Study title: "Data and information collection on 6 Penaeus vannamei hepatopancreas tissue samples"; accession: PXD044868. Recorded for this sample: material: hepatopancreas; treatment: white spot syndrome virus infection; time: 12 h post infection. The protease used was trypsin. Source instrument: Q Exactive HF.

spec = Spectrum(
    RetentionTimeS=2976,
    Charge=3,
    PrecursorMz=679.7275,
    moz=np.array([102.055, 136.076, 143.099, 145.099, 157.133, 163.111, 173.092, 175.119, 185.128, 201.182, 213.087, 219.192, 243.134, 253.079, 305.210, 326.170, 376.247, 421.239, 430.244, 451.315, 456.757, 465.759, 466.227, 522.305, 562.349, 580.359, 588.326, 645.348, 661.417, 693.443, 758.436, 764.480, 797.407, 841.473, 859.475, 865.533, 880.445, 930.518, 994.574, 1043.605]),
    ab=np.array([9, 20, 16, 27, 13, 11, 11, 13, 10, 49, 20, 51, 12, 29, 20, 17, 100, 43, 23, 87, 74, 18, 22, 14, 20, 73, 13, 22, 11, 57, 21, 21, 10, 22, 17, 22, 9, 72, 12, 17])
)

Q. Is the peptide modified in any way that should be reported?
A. Yes, list an iTRAQ 8-plex tag on the N-terminus, deamidation on N3 and an iTRAQ 8-plex tag on K14.

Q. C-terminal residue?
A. Lysine (K)

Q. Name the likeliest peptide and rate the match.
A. {"(+304.21)-APN(+0.98)GITAIETAIEK(+304.21)": 0.98}

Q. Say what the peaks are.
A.
102.055	immonium E
157.133	internal-AI-CO
173.092	internal-TA
185.128	internal-AI
213.087	internal-PN(+0.98)
243.134	internal-IE
305.210	whole tag
376.247	b1
451.315	y1
562.349	y2-H2O
580.359	y2
588.326	b3
645.348	b4
693.443	y3
758.436	b5
764.480	y4
841.473	b6-H2O
859.475	b6
865.533	y5
930.518	b7
994.574	y6
1043.605	b8

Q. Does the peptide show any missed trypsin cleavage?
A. None were missed.

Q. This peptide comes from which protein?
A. Glutamine synthetase (C7M84_003499, A0A423TMW1), residues 260 to 273.

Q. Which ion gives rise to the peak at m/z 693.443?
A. The ion y3 gives the peak at m/z 693.443; it corresponds to the last 3 residues (IEK), charge 1+.